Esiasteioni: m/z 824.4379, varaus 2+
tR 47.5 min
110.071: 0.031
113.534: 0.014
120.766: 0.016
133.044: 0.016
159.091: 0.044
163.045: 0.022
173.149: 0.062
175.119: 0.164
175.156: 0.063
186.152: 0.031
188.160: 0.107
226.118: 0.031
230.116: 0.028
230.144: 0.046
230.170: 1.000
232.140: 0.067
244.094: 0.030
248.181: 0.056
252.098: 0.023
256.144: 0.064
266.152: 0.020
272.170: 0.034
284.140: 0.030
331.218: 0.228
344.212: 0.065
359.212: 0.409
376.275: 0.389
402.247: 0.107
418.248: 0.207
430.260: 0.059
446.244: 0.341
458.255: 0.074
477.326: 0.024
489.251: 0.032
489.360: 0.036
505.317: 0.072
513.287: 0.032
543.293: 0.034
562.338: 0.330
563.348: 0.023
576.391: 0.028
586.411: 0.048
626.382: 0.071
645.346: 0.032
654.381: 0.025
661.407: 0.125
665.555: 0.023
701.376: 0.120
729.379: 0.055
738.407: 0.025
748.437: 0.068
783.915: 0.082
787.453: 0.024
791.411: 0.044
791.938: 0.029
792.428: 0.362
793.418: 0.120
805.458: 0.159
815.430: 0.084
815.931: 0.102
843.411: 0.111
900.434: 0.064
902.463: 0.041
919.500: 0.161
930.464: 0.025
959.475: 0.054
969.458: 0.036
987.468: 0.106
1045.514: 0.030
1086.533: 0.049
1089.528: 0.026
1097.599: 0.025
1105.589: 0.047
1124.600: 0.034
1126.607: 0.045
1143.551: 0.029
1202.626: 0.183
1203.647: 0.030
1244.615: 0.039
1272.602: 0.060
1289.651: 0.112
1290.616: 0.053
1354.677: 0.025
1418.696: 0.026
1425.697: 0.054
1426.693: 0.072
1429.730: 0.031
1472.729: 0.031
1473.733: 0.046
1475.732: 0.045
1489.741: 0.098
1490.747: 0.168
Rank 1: (+229.16)-ESPWNGSVGEK(+229.16) (high, 99%)
PTMs: a TMT 6/10/11-plex tag on the N-terminus and a TMT 6/10/11-plex tag on K11
Precursor error: -3.5 ppm
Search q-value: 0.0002
Order not shown by the fragments: none
Fragment assignments:
376.275,y_1
505.317,y_2
562.338,y_3
661.407,y_4
748.437,y_5
805.458,y_6
919.500,y_7
1105.589,y_8
1202.626,y_9
1289.651,y_10
645.346,y_10++
359.212,b_1
446.244,b_2
543.293,b_3
729.379,b_4
843.411,b_5
900.434,b_6
987.468,b_7
1086.533,b_8
1143.551,b_9
1272.602,b_10
787.453,y_6-H2O
902.463,y_7-NH3
969.458,b_7-H2O
331.218,a_1
418.248,a_2
701.376,a_4
959.475,a_7
815.430,precursor-H2O++
815.931,precursor-NH3++
256.144,int PW-CO
284.140,int PW
159.091,imm. W
230.170,cleaved tag

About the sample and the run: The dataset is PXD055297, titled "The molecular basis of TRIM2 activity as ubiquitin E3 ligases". Organisms in this study: Homo sapiens and Mus musculus. Conditions of this sample: method: TMT isobaric labelling, high pH reversed-phase fractionation, nanoLC-MS/MS DDA; fraction: fraction 10. Peptides were generated by digestion with trypsin. Fragmentation technique: HCD.